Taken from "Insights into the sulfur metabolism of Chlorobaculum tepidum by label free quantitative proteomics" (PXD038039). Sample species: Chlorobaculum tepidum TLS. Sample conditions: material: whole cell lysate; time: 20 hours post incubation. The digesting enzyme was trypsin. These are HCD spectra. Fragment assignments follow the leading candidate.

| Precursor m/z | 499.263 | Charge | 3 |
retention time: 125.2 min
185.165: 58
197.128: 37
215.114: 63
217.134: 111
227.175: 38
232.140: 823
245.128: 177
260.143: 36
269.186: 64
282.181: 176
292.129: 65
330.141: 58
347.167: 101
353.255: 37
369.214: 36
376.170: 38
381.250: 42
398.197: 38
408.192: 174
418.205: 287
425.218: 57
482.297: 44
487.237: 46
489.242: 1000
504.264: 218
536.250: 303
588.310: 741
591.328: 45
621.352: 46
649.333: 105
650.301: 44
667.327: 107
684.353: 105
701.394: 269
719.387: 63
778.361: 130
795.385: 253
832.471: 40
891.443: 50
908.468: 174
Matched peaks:
232.140,y2
347.167,y3
418.205,y4
489.242,y5
588.310,y6
701.394,y7
260.143,b2
504.264,b4
667.327,b5
795.385,b6
398.197,b6++
908.468,b7
215.114,y2-NH3
330.141,y3-NH3
487.237,b4-NH3
650.301,b5-NH3
778.361,b6-NH3
891.443,b7-NH3
217.134,internal-PF-CO
245.128,internal-PF
292.129,internal-YQ
376.170,internal-MPF
408.192,internal-PFY
536.250,internal-PFYQ
649.333,internal-PFYQI
Best hit: KMPFYQIVAADGR
Estimated confidence: 99%
Modifications: none
Bond coverage: 9 of 12
Order taken from the database: K1-M2, P3-F4, G12-R13